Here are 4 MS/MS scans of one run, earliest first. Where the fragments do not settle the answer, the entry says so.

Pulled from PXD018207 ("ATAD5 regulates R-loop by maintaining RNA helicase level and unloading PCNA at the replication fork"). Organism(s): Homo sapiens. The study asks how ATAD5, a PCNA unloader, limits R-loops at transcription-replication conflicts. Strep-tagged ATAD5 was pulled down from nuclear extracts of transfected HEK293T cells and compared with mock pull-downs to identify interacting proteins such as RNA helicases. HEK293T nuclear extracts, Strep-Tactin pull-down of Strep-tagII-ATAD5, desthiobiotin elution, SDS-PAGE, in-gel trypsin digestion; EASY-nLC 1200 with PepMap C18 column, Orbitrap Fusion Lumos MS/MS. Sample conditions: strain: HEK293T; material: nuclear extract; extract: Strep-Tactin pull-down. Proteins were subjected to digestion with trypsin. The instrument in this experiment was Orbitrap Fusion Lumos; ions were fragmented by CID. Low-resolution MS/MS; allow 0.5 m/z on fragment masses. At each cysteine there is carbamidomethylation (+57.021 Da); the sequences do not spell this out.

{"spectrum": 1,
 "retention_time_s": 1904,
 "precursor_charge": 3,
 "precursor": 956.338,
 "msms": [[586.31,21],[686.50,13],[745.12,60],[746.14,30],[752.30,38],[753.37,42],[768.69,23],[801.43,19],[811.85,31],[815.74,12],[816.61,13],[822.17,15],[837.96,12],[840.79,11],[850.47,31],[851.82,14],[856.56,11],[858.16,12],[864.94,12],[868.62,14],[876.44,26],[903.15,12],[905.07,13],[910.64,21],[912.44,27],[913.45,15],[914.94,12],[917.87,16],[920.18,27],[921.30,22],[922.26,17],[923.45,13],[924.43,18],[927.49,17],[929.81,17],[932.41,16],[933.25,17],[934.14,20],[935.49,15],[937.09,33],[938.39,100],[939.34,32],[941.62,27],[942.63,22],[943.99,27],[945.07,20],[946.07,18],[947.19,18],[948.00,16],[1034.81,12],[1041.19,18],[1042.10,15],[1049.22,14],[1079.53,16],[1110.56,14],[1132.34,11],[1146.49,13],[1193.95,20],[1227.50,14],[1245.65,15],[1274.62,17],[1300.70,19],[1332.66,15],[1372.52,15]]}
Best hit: TGSCCGSTFSSLSYGGGCCQ(deam)PCCCR
Confidence in the match: 65%
Other contenders: something else [35%]
Peak identities:
752.30 → y5
811.85 → y13++
868.62 → y14++
1041.19 → y7
1042.10 → y7 13C
1079.53 → y18++
1132.34 → b11
1332.66 → b13
1372.52 → y11

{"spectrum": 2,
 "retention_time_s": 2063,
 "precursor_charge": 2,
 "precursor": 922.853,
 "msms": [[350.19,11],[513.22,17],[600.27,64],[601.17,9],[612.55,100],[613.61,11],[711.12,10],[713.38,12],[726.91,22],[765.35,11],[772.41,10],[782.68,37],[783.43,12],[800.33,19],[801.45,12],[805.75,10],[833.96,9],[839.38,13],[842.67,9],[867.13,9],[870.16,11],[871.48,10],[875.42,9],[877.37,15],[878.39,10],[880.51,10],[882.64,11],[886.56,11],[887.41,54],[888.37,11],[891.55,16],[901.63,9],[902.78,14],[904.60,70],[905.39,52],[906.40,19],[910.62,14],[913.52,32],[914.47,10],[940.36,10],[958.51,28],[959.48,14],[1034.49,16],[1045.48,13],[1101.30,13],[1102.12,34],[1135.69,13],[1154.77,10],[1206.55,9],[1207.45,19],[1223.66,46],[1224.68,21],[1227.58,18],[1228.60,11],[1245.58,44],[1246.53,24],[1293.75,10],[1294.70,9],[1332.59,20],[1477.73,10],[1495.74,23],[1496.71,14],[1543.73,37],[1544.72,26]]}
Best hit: TGSCCGSTFSSLSYGGGC
Confidence in the match: 90%
Other contenders: none found
Mods: only the fixed ones; Cleavages seen: 7 of 17
Peak identities:
350.19 → y4
513.22 → y5
600.27 → y6
601.17 → y6 13C
713.38 → y7
800.33 → y8
801.45 → y8 13C
887.41 → y9
888.37 → y9 13C
913.52 → precursor-H2O++
940.36 → b9-H2O
958.51 → b9
959.48 → b9 13C
1034.49 → y10
1045.48 → b10
1227.58 → b12-H2O
1228.60 → b12-H2O 13C
1245.58 → b12
1246.53 → b12 13C
1332.59 → b13
1495.74 → b14
1496.71 → b14 13C

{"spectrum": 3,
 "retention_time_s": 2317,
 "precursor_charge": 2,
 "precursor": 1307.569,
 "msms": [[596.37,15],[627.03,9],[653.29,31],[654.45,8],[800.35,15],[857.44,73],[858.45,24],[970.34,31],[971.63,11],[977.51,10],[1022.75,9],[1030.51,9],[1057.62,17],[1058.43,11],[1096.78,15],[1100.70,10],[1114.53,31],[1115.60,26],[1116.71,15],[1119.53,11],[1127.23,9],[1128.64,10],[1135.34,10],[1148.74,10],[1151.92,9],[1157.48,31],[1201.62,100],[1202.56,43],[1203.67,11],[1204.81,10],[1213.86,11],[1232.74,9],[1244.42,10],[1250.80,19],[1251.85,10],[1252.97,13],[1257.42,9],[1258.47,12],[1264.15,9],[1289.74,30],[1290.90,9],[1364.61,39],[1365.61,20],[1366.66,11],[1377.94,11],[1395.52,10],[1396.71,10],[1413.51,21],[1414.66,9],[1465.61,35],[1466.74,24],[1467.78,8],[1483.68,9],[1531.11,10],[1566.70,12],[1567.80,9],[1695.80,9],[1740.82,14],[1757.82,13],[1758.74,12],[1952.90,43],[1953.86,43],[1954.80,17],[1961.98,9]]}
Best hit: TSLLCSPCQ(deam)TTYSGSLGFGSSSCR
Confidence in the match: 95%
Other contenders: none found
Mods: deamidation on Q9; Cleavages seen: 17 of 23
Peak identities:
596.37 → y5
653.29 → y6
654.45 → y6 13C
800.35 → y7
857.44 → y8
858.45 → y8 13C
970.34 → y9
1030.51 → b9-H2O
1057.62 → y10
1058.43 → y10 13C
1100.70 → y20++
1114.53 → y11
1115.60 → y11 13C
1157.48 → y21++
1201.62 → y12
1202.56 → y12 13C
1213.86 → y22++
1232.74 → b11-H2O
1250.80 → b11
1251.85 → b11 13C
1257.42 → y23++
1364.61 → y13
1365.61 → y13 13C
1395.52 → b12-H2O
1396.71 → b12-NH3
1413.51 → b12
1414.66 → b12 13C
1465.61 → y14
1466.74 → y14 13C
1483.68 → b13-NH3
1566.70 → y15
1567.80 → y15 13C
1695.80 → y16
1740.82 → b16-NH3
1757.82 → b16
1758.74 → b16 13C
1952.90 → y18
1953.86 → y18 13C
1961.98 → b18

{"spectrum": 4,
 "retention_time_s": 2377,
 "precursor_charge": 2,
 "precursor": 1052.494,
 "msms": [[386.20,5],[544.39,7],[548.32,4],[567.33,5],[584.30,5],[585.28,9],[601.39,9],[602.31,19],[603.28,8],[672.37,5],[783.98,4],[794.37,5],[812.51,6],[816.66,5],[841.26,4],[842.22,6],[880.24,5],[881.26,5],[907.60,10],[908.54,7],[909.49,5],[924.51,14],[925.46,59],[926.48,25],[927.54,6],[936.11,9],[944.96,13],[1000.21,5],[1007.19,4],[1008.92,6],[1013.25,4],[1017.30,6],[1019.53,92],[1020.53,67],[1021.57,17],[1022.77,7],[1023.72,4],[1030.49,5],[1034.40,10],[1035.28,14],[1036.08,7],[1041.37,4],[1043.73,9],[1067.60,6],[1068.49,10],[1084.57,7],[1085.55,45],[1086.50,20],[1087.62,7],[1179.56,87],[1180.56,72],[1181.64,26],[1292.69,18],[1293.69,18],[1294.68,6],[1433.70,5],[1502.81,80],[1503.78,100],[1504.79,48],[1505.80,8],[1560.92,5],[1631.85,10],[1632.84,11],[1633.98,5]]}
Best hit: SQQ(deam)QEPLLCPSYQSYFK
Confidence in the match: 65%
Other contenders: SQQQ(deam)EPLLCPSYQSYFK [25%]
Peak identities, taking the likeliest candidate:
544.39 → y4
584.30 → b5-H2O
585.28 → b5-NH3
602.31 → b5
603.28 → b5 13C
672.37 → y5
794.37 → b7-H2O
812.51 → b7
816.66 → y13++
907.60 → b8-H2O
925.46 → b8
926.48 → b8 13C
936.11 → y15-H2O++
944.96 → y15++
1019.53 → y8
1020.53 → y8 13C
1043.73 → precursor-H2O++
1067.60 → b9-H2O
1068.49 → b9-NH3
1085.55 → b9
1086.50 → b9 13C
1179.56 → y9
1180.56 → y9 13C
1292.69 → y10
1293.69 → y10 13C
1502.81 → y12
1631.85 → y13
1632.84 → y13 13C